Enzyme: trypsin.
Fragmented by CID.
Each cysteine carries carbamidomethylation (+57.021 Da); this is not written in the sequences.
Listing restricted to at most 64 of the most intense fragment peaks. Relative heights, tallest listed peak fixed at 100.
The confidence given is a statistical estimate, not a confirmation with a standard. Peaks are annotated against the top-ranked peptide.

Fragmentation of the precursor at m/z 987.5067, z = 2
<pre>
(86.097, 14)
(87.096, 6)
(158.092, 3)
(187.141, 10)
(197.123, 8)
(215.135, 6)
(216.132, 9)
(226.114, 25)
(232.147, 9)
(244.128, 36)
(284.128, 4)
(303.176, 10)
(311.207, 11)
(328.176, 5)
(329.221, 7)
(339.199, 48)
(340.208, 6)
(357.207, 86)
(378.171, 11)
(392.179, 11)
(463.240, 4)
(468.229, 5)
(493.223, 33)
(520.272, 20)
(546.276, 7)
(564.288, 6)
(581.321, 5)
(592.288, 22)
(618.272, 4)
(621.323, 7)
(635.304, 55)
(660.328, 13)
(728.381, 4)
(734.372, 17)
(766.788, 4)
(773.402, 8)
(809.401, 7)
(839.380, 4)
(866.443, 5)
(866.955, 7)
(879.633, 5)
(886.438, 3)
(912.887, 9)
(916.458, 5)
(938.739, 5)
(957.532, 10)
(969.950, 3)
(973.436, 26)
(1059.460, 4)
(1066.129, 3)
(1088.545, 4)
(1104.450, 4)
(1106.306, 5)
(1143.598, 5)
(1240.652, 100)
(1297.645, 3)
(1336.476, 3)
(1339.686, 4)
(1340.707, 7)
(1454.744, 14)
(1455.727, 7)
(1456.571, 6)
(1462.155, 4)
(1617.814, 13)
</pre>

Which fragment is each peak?
86.097 = immonium L/I | 158.092 = y1-NH3 | 216.132 = a2 | 226.114 = b2-H2O | 244.128 = b2 | 303.176 = y3 | 329.221 = a3 | 339.199 = b3-H2O | 357.207 = b3 | 392.179 = int. IYD | 520.272 = b4 | 635.304 = b5 | 660.328 = y6 | 734.372 = b6 | 773.402 = y7 | 809.401 = y15^2 | 916.458 = y17^2 | 957.532 = y9 | 1088.545 = b10 | 1143.598 = y11 | 1240.652 = y12 | 1454.744 = y14 | 1617.814 = y15

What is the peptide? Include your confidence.
[+43.0058]-VTIYDVPADALIEEVAGR (high)

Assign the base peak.
For m/z 1240.652, the assignment is y12: the last 12 residues (PADALIEEVAGR), charge 1+.